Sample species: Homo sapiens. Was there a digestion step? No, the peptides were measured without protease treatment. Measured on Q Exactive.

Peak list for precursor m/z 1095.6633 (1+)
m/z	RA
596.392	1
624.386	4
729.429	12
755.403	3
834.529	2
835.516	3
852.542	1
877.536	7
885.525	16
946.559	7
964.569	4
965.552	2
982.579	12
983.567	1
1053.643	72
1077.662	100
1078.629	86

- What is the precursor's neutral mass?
  1094.656 Da, from (m/z − 1.00728) × 1.

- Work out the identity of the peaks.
  - y7, 729.429
- y8 +R, 885.525
- y9 +P, 982.579
- b6, 624.386
- b8 +PR, 877.536
- b9 +S, 964.569
- y9-NH3, 965.552
- b9-H2O, 946.559
- a6, 596.392
- parent-H2O, 1077.662
- parent-NH3, 1078.629

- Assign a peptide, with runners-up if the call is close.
  LPRGSIPRSL, probability 98%